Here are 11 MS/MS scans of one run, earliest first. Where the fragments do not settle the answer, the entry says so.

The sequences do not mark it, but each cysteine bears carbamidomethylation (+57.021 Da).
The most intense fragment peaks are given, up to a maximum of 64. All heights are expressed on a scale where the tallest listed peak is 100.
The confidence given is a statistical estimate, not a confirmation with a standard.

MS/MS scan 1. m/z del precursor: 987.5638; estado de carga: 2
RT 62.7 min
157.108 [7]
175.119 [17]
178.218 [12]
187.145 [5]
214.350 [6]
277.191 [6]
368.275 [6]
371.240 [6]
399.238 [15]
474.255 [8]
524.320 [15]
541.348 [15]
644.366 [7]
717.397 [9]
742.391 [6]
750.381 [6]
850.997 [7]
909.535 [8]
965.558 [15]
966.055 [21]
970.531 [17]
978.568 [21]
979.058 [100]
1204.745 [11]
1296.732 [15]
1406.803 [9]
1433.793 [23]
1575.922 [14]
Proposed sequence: RLEGTNVTVNVLHPGIVR (confidence 0.90)
Elemental formula: C86H148N28O25 | From protein: Retinol dehydrogenase 14 (RDH14, Q9HBH5)
Ion assignments: y1-H2O 157.108; y1 175.119; a3 371.240; b3 399.238; y5-NH3 524.320; y5 541.348; b13²⁺ 717.397; b9 970.531; p-H2O²⁺ 978.568; p-NH3²⁺ 979.058; b12 1296.732; b13 1433.793; y15 1575.922

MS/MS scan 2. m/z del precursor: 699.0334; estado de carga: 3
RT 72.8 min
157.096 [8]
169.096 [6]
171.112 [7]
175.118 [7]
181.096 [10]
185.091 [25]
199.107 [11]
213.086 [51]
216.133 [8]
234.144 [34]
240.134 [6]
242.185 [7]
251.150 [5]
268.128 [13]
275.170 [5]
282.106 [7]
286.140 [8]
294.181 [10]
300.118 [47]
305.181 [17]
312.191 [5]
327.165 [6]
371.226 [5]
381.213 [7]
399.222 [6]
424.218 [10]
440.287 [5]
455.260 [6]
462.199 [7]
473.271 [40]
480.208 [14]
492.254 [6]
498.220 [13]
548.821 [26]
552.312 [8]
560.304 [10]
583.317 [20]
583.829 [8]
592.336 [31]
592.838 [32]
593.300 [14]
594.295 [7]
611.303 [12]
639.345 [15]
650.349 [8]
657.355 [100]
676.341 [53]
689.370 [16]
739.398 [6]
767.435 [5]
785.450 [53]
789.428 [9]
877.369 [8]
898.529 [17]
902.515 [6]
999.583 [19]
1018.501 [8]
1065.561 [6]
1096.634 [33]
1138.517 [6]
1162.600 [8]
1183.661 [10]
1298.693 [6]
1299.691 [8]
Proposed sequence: MKDIDIGKEYIIPSPGYR (confidence 0.90)
Elemental formula: C95H151N23O28S | From protein: ATP-binding cassette sub-family C member 5 (ABCC5, O15440)
Ion assignments: y1 175.118; y4 492.254; y6 676.341; y7 789.428; y8 902.515; y9 1065.561

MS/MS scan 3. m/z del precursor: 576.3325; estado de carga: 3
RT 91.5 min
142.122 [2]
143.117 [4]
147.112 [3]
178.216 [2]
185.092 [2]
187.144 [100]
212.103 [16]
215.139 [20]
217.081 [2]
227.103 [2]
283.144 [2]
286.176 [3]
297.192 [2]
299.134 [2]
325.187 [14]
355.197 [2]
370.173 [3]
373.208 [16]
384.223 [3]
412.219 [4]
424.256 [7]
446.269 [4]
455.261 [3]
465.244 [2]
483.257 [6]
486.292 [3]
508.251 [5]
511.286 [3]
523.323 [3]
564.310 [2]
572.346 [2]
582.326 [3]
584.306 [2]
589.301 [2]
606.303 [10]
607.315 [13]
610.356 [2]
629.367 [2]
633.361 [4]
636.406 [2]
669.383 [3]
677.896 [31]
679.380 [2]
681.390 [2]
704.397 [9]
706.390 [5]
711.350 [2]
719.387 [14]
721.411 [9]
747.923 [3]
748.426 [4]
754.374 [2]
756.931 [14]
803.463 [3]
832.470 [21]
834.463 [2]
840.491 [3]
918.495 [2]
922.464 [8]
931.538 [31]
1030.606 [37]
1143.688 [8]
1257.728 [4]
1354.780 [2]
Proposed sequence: TLASPNIVVILCGNKK (confidence 0.99)
Elemental formula: C76H135N21O22S | From protein: Ras-related protein Rab-4B (RAB4B, P61018)
Ion assignments: y1 147.112; internal-SP 185.092; a2 187.144; internal-PN 212.103; b2 215.139; b3 286.176; internal-SPN 299.134; internal-PNI 325.187; b4-H2O 355.197; internal-ASPN 370.173; b4 373.208; internal-SPNI 412.219; internal-PNIV 424.256; y4 446.269; internal-PNIVV 523.323; y10²⁺ 572.346; b6 584.306; y5 606.303; y11²⁺ 629.367; internal-PNIVVI 636.406; y12-NH3²⁺ 669.383; y12²⁺ 677.896; b7-H2O 679.380; y6 719.387; y13²⁺ 721.411; y14-H2O²⁺ 747.923; y14-H2O²⁺ 13C 748.426; y14²⁺ 756.931; y7 832.470; y8 931.538; y9 1030.606; y10 1143.688; y11 1257.728; y12 1354.780

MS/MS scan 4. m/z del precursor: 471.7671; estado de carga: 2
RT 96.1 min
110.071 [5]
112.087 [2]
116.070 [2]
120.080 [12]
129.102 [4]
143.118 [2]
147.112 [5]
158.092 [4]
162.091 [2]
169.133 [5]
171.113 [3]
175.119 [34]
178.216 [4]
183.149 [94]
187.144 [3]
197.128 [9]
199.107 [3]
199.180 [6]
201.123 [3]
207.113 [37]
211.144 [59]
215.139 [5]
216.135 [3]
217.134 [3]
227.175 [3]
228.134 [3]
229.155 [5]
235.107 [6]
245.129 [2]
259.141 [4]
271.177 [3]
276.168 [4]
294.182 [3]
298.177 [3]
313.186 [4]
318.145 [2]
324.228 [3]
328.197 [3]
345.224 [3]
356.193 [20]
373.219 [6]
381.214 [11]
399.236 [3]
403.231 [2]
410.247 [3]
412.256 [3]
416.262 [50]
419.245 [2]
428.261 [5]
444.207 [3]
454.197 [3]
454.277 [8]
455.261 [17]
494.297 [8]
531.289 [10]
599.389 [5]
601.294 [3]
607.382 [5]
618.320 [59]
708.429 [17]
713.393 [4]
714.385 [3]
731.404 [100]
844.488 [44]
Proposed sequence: SFTLISFK (confidence 0.90)
Elemental formula: C46H71N9O12 | From protein: Carnitine O-palmitoyltransferase 1, muscle isoform (CPT1B, Q92523)
Ion assignments: Imm-F 120.080; y1-H2O 129.102; y1 147.112; a2 207.113; b2 235.107; y2-H2O 276.168; y2 294.182; b3-H2O 318.145; y3 381.214; y7-H2O²⁺ 419.245; y4 494.297; y5 607.382; y6 708.429

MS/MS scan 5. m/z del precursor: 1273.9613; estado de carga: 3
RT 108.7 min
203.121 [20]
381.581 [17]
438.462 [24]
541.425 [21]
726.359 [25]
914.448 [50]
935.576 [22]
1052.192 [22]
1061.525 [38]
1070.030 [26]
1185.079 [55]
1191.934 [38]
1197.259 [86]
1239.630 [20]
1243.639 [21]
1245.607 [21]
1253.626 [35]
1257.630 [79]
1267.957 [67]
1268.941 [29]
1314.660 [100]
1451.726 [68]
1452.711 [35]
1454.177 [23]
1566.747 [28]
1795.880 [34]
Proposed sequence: MVPEEEQELRAQLEQLTTKDHGPVFGPCSQLPR (confidence 0.60) / something unlisted (confidence 0.40)
Ion assignments: a2 203.121; y13²⁺ 726.359; y8 914.448; y9 1061.525; b20²⁺ 1185.079; y31³⁺ 1197.259; y11-H2O 1239.630; y22-H2O²⁺ 1245.607; b21²⁺ 1253.626; y11 1257.630; p-H2O³⁺ 1267.957; y12 1314.660; y13 1451.726; y14 1566.747; y16 1795.880

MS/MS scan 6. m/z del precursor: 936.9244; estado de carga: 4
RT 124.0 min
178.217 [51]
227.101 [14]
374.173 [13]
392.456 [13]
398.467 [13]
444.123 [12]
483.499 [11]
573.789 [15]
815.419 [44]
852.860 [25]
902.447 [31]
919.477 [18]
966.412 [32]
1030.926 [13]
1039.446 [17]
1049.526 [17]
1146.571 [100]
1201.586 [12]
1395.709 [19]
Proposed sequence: MYFNASGPHHTDTSGTPEFLSSSFPFSPVGNLCR (confidence 0.60) / something unlisted (confidence 0.40)
Ion assignments: internal-PE 227.101; internal-PEF 374.173; y10²⁺ 573.789; y7 815.419; b16²⁺ 852.860; y8 902.447; b19-NH3²⁺ 1030.926; b19²⁺ 1039.446; y9 1049.526; y10 1146.571

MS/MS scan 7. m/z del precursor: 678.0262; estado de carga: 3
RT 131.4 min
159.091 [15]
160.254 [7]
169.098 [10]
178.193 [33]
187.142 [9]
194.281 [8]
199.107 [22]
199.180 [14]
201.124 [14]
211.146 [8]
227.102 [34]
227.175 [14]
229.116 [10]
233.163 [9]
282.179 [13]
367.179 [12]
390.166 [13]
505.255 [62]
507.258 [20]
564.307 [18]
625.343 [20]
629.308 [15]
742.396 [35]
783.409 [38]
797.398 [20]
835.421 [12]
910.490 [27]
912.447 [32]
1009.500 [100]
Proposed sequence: ILIDTGEPAIPEYISCLK (confidence 0.90)
Elemental formula: C92H150N20O29S | From protein: Endoribonuclease LACTB2 (LACTB2, Q53H82)
Ion assignments: internal-PA 169.098; internal-EP-CO 199.107; a2 199.180; internal-IS 201.124; internal-IP 211.146; internal-EP 227.102; b2 227.175; internal-ID 229.116; internal-PAI 282.179; internal-PEY 390.166; y8²⁺ 505.255; y4 507.258; b7 742.396; y6 783.409; b9 910.490; y7 912.447; y8 1009.500

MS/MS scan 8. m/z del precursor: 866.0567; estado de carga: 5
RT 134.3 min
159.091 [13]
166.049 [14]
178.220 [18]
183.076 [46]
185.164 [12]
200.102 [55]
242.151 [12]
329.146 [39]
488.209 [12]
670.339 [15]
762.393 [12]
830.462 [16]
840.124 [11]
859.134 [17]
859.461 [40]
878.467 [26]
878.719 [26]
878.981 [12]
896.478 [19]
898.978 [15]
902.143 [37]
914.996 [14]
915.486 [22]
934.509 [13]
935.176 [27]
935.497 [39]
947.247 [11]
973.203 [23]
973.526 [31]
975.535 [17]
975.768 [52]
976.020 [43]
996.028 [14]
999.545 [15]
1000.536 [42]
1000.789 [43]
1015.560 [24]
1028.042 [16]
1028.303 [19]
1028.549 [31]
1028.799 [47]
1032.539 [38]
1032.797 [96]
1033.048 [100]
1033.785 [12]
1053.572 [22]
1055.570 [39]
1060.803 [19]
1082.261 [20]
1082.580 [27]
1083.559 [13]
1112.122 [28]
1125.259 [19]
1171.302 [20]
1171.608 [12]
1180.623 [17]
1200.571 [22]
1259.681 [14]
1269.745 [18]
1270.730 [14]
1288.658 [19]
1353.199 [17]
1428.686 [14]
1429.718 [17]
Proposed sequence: AQEVLEFHQSLGALVEGTGHLLEAHYARPEVVGQTSALLR (confidence 0.90)
Elemental formula: C192H305N55O59 | From protein: Retinol-binding protein 3 (RBP3, P10745)
Ion assignments: b2-NH3 183.076; b2 200.102; internal-LGA 242.151; b3 329.146; b6 670.339; b14²⁺ 762.393; y15²⁺ 830.462; y23³⁺ 840.124; y24³⁺ 859.134; y24³⁺ 13C 859.461; y16²⁺ 898.978; y25³⁺ 902.143; y17²⁺ 934.509; y26³⁺ 935.176; y29³⁺ 1015.560; y19²⁺ 1055.570; y31³⁺ 1082.261; y20²⁺ 1112.122; y21²⁺ 1180.623; y23²⁺ 1259.681

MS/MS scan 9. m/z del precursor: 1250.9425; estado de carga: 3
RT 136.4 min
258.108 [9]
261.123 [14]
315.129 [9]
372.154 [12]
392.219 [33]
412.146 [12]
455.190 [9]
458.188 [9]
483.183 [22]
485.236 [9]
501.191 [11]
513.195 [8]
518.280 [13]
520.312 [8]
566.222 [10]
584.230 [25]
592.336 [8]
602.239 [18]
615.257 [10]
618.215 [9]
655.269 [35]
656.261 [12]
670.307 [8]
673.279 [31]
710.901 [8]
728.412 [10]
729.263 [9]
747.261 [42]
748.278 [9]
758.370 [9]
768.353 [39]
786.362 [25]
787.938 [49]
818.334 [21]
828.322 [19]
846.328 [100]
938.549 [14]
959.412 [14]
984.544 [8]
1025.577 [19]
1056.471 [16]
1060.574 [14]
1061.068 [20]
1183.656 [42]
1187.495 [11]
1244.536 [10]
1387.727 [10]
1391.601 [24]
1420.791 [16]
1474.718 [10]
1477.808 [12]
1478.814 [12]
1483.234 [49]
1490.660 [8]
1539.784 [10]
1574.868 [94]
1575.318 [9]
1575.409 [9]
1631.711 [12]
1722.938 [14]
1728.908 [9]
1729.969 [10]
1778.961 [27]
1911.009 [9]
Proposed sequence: ATEGGGEALPSGSECEVPLMGFPGPGLQSPLHAKPYI (confidence 0.90)
Elemental formula: C166H256N42O53S2 | From protein: Vasorin (VASN, Q6EMK4)
Ion assignments: internal-GEA 258.108; internal-PY 261.123; internal-GGEA 315.129; y3 392.219; b6-H2O 455.190; internal-PSGSE 458.188; y4 520.312; b7-H2O 584.230; b7 602.239; internal-PSGSEC 618.215; b8-H2O 655.269; b8 673.279; y13²⁺ 710.901; y6 728.412; a9 758.370; b9-H2O 768.353; b9 786.362; y15²⁺ 787.938; y8 938.549; y9 1025.577; y20²⁺ 1060.574; y20²⁺ 13C 1061.068; y13 1420.791; y28-NH3²⁺ 1474.718; y14 1477.808; y14 13C 1478.814; y28²⁺ 1483.234; y29²⁺ 1539.784; y15 1574.868; y17 1778.961

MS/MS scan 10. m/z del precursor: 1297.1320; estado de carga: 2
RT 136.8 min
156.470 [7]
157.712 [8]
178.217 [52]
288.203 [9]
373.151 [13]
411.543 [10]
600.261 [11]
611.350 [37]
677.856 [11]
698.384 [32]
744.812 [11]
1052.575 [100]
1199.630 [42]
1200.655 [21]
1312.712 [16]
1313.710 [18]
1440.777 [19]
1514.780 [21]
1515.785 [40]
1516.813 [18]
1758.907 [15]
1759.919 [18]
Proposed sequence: EFNFPEAGSSSGALFPSAVSPPELR (confidence 0.90)
Elemental formula: C117H173N29O38 | From protein: Transient receptor potential cation channel subfamily M member 7 (TRPM7, Q96QT4)
Ion assignments: y2 288.203; b3-H2O 373.151; y5 611.350; y6 698.384; y10 1052.575; y11 1199.630; y12 1312.712; y12 13C 1313.710; y14 1440.777; y18 1758.907; y18 13C 1759.919

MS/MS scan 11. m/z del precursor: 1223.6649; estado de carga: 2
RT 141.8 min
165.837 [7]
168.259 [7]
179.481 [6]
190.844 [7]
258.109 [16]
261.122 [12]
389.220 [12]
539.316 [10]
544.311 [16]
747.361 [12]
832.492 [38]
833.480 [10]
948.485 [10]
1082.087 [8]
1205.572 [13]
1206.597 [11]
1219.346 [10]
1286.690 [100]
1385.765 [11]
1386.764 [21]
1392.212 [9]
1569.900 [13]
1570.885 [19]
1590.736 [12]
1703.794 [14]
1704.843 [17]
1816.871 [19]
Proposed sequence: FIQEPYVALVPEDIPAGSIIFK (confidence 0.90)
Elemental formula: C118H180N24O32 | From protein: Cadherin-related family member 1 (CDHR1, Q96JP9)
Ion assignments: internal-QE 258.109; internal-PY 261.122; b3 389.220; internal-PAGSII 539.316; internal-PYVAL 544.311; y8 832.492; b8 948.485; y12 1286.690; y13 1385.765; y15 1569.900

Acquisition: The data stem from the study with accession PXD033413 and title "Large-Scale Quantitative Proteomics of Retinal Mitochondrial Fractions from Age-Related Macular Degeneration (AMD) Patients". The specimen is from Homo sapiens. Proteins were digested with trypsin. Acquisition instrument: Orbitrap Fusion Lumos.